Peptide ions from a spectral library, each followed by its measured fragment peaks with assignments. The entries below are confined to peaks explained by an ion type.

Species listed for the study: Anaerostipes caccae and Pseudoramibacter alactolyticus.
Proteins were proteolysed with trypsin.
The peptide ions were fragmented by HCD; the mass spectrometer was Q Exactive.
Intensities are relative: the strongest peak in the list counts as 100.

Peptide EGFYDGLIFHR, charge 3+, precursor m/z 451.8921
120.081,100% (imm(F))
136.076,86% (imm(Y))
459.246,49% (y3+)
572.327,37% (y4+)
175.119,21% (y1+)
742.435,16% (y6+)
286.139,14% (DGL internal)
857.454,14% (y7+)
312.177,13% (y2+)
279.097,11% (YD internal)
143.117,11% (GL-CO internal)
169.061,11% (b2-H2O+)
110.071,10% (imm(H))
171.113,8% (GL internal)
How sure: confident